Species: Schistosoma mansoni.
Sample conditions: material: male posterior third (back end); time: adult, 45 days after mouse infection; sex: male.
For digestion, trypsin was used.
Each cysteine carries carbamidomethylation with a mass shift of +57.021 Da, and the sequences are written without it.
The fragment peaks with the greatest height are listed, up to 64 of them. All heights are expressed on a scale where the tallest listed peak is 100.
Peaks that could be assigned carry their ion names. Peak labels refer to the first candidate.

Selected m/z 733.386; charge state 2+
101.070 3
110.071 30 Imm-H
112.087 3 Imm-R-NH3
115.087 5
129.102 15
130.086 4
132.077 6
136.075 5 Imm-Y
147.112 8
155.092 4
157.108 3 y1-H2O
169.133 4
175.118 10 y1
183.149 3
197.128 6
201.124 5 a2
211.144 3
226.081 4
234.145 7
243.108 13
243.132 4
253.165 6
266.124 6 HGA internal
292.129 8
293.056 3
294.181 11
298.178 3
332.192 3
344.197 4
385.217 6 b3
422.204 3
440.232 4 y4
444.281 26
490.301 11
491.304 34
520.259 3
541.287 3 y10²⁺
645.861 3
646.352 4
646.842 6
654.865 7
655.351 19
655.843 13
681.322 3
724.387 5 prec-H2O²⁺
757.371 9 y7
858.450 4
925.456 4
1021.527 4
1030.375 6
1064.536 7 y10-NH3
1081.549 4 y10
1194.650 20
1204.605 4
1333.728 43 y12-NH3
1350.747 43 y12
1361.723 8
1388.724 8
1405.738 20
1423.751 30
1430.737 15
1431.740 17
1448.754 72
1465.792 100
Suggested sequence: DLRPARPYGHGAR
How sure: 0.90
Not ruled out: -
Formula: C63H100N24O17
Theoretical neutral mass: 1464.7698 Da
Share of listed intensity explained: 24%
Backbone bonds with an ion: 5 of 12
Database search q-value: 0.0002
Organism: Schistosoma mansoni
Residues whose order the peaks leave open: L2-R3, P4-R6, P7-G9, H10-A12